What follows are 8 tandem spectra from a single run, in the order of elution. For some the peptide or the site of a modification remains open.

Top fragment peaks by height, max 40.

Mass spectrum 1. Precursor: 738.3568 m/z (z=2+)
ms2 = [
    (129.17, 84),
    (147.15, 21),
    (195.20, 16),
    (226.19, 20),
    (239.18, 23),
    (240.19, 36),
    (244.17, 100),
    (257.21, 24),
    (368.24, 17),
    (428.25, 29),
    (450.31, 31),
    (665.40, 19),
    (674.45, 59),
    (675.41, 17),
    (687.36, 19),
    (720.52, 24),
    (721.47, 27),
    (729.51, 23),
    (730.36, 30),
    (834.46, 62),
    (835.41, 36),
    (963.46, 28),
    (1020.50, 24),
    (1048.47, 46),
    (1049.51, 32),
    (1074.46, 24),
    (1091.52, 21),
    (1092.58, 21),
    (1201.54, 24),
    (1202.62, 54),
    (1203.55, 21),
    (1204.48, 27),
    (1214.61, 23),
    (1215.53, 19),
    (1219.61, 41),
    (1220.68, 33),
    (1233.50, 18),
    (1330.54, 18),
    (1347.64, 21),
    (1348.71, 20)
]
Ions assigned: {"y1": 147.15, "y2": 244.17, "y4": 428.25, "y9": 963.46, "y10": 1091.52, "y11": 1219.61, "y12": 1347.64, "y12(2+)": 674.45, "b2": 257.21, "b9": 1048.47, "y1-H2O": 129.17, "y2-H2O": 226.19, "y10-NH3": 1074.46, "y11-H2O": 1201.54, "y12-NH3": 1330.54, "b2-H2O": 239.18, "b2-NH3": 240.19, "b3-NH3": 368.24, "b11-H2O": 1214.61, "a9": 1020.50, "b12(2+) or y12-H2O(2+)": 665.40, "prec-H2O(2+)": 729.51, "b9 13C": 1049.51, "y11 13C": 1220.68, "y12 13C": 1348.71}
Likeliest peptide: KQQQEPTGEPSPK, carrying a sodium ion in place of a proton (+21.982 Da) at an undetermined site
Probability: 0.90
Not ruled out: none

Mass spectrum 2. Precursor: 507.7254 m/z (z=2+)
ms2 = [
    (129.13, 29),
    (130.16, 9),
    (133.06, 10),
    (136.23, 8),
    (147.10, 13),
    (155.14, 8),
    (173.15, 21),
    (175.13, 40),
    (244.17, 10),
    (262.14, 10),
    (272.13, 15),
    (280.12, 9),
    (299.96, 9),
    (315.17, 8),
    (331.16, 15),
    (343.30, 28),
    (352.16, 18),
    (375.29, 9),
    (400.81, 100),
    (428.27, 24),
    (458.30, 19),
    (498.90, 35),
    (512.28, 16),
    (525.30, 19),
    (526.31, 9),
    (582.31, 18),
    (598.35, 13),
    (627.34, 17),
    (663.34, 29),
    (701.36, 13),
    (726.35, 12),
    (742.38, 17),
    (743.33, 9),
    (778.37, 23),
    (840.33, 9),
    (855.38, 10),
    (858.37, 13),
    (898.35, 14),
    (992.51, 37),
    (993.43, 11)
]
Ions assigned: {"y1": 175.13, "y7": 663.34, "y8(2+)": 400.81, "y9(2+)": 458.30, "b3": 352.16, "b9": 840.33, "y9-NH3": 898.35, "prec-H2O(2+)": 498.90}
Likeliest peptide: VDDSSGSIGR with a sodium ion in place of a proton (+21.982 Da); the site is not settled
Probability: 0.90
Not ruled out: none

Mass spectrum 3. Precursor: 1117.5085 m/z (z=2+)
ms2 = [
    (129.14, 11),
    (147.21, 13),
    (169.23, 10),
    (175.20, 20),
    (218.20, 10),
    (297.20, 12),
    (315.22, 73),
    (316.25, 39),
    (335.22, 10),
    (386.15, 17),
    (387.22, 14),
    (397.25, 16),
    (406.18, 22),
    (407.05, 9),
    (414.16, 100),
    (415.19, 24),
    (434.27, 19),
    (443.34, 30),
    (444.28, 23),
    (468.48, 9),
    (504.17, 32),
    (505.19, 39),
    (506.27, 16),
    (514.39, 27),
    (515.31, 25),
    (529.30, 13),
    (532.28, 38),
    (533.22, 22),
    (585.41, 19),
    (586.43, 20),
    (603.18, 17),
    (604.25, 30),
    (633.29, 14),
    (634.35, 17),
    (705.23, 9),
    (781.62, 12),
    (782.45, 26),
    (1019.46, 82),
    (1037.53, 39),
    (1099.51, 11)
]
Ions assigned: {"y1": 175.20, "y4": 414.16, "y5": 529.30, "y4-NH3": 397.25, "a5": 434.27, "y4 13C": 415.19}
Likeliest peptide: MATTGTPTADRGDAAATDDPAAR isolated at M+1
Probability: 0.60
Not ruled out: none

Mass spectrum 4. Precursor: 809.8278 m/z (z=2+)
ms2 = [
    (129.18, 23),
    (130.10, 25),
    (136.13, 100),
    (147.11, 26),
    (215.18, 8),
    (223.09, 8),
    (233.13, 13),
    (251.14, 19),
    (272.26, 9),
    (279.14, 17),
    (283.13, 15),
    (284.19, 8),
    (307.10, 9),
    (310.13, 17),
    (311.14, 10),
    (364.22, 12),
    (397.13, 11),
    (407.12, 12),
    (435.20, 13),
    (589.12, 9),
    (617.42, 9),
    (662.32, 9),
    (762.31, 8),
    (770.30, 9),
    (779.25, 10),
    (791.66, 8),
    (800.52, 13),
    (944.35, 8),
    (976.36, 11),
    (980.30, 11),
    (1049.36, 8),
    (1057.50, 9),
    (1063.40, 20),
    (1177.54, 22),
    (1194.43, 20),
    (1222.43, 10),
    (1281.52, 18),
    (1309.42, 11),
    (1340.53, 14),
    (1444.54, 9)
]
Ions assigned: {"y1": 147.11, "y2": 310.13, "y3": 397.13, "y8": 976.36, "y9": 1063.40, "y10": 1177.54, "y10(2+)": 589.12, "y11": 1340.53, "b2": 279.14, "b10": 1222.43, "b11": 1309.42, "y1-NH3": 130.10, "a2": 251.14, "a10": 1194.43, "a12": 1444.54}
Likeliest peptide: YDYNSGEELESYK and a sodium ion in place of a proton (+21.982 Da), position not fixed by the fragments
Probability: 0.90
Not ruled out: none

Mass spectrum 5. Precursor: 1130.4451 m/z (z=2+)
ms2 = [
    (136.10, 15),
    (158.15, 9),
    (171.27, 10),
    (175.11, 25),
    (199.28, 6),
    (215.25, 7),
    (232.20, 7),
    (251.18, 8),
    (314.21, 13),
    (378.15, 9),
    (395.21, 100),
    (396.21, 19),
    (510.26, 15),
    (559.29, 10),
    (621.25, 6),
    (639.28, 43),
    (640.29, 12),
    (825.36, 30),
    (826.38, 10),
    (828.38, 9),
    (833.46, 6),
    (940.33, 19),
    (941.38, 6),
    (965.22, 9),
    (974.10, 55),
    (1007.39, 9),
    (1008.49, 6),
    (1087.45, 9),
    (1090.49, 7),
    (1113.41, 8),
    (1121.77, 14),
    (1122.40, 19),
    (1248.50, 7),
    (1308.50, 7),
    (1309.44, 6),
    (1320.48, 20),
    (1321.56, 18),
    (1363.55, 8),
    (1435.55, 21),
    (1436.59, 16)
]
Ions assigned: {"y1": 175.11, "y2": 232.20, "y3": 395.21, "y4": 510.26, "y5": 639.28, "y7": 825.36, "y8": 940.33, "y16(2+)": 974.10, "b2": 199.28, "b3": 314.21, "b11": 1320.48, "b12": 1435.55, "y1-NH3": 158.15, "y2-NH3": 215.25, "y3-NH3": 378.15, "y5-H2O": 621.25, "a2": 171.27, "a9": 1090.49, "prec-H2O(2+)": 1121.77, "prec-NH3(2+)": 1122.40, "imm Y": 136.10, "y3 13C": 396.21, "y5 13C": 640.29, "y7 13C": 826.38, "y8 13C": 941.38, "b11 13C": 1321.56, "b12 13C": 1436.59}
Likeliest peptide: VVDYSQFQESDDADEDYGR and a sodium ion in place of a proton (+21.982 Da), position not fixed by the fragments
Probability: 0.90
Not ruled out: none

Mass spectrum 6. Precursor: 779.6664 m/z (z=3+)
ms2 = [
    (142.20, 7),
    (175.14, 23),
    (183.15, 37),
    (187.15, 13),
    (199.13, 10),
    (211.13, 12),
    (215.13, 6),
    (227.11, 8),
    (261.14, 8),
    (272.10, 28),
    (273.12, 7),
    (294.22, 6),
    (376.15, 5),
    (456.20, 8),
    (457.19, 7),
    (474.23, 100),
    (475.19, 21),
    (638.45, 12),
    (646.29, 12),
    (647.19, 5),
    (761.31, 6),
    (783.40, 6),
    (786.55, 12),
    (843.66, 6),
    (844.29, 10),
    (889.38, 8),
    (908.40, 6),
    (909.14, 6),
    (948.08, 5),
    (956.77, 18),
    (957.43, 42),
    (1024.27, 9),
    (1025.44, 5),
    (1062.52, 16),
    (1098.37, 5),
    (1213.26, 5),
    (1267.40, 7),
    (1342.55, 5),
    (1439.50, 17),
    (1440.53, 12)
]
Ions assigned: none
Likeliest peptide: unassigned

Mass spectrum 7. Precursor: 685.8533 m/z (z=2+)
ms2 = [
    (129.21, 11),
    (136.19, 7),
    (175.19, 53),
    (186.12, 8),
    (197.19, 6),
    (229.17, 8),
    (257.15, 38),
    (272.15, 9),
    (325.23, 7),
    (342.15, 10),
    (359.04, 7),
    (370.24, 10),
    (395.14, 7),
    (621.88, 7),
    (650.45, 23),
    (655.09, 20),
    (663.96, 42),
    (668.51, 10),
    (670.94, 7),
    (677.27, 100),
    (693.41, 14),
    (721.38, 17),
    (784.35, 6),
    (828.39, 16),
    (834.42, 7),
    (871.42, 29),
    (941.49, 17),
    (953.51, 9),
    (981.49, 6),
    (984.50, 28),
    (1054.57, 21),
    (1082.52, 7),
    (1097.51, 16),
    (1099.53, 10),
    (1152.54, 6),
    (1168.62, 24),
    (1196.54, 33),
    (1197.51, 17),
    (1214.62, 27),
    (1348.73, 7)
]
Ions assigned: {"y1": 175.19, "y5": 650.45, "y10(2+)": 621.88, "b2": 129.21, "b3": 257.15, "b4": 370.24, "b7": 721.38, "b8": 834.42, "b9": 981.49, "b10": 1082.52, "b11": 1196.54, "y2-NH3": 272.15, "y6-NH3": 784.35, "y7-NH3": 871.42, "y8-NH3": 984.50, "y9-NH3": 1097.51, "a3": 229.17, "a4": 342.15, "a7": 693.41, "a9": 953.51, "a10": 1054.57, "a11": 1168.62, "prec-H2O(2+)": 677.27, "b11 13C": 1197.51}
Likeliest peptide: AGQLLSELFTNR with a sodium ion in place of a proton (+21.982 Da) (unlocalised)
Probability: 0.55
Not ruled out: AGQLISELFTNR plus a sodium ion in place of a proton (+21.982 Da), site not determined (0.30)

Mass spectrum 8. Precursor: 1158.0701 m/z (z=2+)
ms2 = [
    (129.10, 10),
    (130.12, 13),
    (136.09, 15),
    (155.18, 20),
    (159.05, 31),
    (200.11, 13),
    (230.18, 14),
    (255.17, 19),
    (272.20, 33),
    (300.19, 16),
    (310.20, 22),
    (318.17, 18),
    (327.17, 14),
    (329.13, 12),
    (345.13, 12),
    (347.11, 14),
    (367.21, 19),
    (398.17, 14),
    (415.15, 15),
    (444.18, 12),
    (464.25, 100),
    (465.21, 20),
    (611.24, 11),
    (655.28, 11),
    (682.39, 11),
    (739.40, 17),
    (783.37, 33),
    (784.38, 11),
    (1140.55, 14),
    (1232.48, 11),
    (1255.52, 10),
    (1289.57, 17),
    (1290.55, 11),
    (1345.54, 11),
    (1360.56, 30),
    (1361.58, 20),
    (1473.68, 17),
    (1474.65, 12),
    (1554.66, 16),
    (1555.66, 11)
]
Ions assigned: none
Likeliest peptide: unassigned

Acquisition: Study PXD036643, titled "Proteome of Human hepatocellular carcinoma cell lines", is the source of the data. Biological source: Homo sapiens. Experimental condition: run type: fraction series; strain: HCCLM3; material: cultured cells; health: hepatocellular carcinoma; medium: DMEM with 10% fetal bovine serum; extract: whole-cell lysate tryptic peptides, high-pH reversed-phase fractionated; fraction: 1. The protease here was trypsin. Mass spectrometer: Q Exactive HF. Fragmentation method: HCD. Fragment tolerance: 0.5 m/z.